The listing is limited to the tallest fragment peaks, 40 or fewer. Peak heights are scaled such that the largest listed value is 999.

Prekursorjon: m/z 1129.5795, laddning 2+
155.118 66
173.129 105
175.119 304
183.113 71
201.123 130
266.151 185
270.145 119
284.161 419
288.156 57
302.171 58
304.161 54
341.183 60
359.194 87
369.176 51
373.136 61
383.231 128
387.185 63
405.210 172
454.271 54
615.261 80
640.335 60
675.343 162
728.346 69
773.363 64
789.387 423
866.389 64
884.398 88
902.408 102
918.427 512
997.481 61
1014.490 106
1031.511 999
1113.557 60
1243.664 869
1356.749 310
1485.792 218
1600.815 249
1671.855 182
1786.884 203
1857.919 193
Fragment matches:
173.129	a2
175.119	y1
183.113	b2-H2O
201.123	b2
270.145	internal STV-H2O
284.161	b3-H2O
288.156	internal STV
302.171	b3
304.161	y2
359.194	internal STVA
373.136	internal ADAD
383.231	b4-H2O
387.185	internal TVAD
405.210	y3
454.271	b5-H2O
640.335	b7-H2O
675.343	y6
773.363	b8
789.387	y7
884.398	b9-H2O
902.408	b9
918.427	y8
997.481	b10-H2O
1014.490	y9-NH3
1031.511	y9
1113.557	y10-NH3
1243.664	y11
1356.749	y12
1485.792	y13
1600.815	y14
1671.855	y15
1786.884	y16
1857.919	y17
Best candidate: LSTVADADEILVLENGNVTER (confidence 99%)
Modifications: none
Formula: C95H160N26O37
Cleavages seen: 16 of 20
Protein: Iron-sulfur clusters transporter ABCB7, mitochondrial (LOC118282276, A0A9R0ETC1)
Species: Spodoptera frugiperda
Neutral mass: 2257.144 Da
Residues the ladder does not order: L1-S2, L11-V12, G16-V18

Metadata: Organisms in this study: Spodoptera frugiperda and Trichoplusia ni. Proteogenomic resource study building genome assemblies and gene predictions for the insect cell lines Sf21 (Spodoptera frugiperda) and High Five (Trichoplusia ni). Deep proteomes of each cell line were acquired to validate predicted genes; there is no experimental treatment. Conditions of this sample: strain: Sf21; material: cells; extract: tryptic peptides, high pH reversed-phase prefractionated; method: MaxQuant Andromeda peak list, HCD FTMS. Protein digestion was performed with trypsin. The peak lists were processed by MaxQuant, which moves fragments of known charge to their 1+ m/z.